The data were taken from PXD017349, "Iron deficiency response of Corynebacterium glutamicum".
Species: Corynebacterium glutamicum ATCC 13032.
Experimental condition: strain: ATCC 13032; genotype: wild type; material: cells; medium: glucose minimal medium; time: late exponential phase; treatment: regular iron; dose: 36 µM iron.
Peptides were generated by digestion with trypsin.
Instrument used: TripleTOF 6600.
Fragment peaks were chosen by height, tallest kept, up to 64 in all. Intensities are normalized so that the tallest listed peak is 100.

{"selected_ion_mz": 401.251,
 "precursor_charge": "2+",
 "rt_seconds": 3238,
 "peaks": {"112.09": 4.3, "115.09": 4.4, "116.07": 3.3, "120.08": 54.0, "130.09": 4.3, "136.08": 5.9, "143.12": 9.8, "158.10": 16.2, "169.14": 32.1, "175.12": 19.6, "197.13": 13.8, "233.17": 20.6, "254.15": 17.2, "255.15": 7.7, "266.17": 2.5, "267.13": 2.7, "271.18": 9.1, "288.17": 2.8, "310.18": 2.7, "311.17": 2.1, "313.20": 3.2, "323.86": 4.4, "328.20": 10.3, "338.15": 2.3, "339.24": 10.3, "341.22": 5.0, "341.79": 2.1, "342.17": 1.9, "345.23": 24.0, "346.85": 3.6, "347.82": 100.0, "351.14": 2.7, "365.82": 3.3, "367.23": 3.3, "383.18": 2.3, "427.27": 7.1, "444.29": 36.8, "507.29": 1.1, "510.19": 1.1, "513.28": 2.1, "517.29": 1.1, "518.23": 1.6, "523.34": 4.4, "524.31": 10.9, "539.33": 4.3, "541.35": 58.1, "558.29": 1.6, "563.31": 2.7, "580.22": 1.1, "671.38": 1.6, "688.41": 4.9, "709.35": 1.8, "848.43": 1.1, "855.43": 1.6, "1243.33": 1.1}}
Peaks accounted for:
175.12,y1
345.23,y3
444.29,y4
541.35,y5
271.18,y5^2
688.41,y6
158.10,y1-17
328.20,y3-17
427.27,y4-17
524.31,y5-17
671.38,y6-17
233.17,a2
169.14,internal-PV-28
197.13,internal-PV
254.15,internal-PVG
367.23,internal-PVGI
120.08,immonium F
Sequences that fit:
  IFPVGIR | confident
PTMs: none | Elemental formula: C39H64N10O8 | Theoretical neutral mass: 800.4909 Da | Share of listed intensity explained: 61% | Bond coverage: 5 of 6 | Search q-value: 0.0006 | Protein: Tubulin-like protein (Cgl2723, Q8NM57) | Protein positions: 284-290 | Organism: Corynebacterium glutamicum | Observed mass: 800.487 Da